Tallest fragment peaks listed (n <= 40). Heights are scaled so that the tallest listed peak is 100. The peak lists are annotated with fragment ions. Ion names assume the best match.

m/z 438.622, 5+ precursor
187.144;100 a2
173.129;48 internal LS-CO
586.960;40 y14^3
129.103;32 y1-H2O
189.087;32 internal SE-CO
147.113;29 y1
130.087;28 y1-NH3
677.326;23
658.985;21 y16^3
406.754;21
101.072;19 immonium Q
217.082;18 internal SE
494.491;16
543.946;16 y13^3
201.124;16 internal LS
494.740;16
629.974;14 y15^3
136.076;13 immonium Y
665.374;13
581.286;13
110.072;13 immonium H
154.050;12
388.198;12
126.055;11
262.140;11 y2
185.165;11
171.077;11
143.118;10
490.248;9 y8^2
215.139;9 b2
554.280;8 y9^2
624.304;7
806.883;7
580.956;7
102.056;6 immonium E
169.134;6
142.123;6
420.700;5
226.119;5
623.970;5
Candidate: TLSEETRQHQARAQYQDK [probable, 90%]
Modifications: none
Formula: C90H145N31O33
Intensity explained: 69%
Bonds covered: 8 of 17
Neutral mass: 2188.074 Da

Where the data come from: The sample is from Homo sapiens. The sample: method: Q Exactive, LC-MS/MS. Peptides were produced with trypsin as the protease. Which fragmentation method? HCD.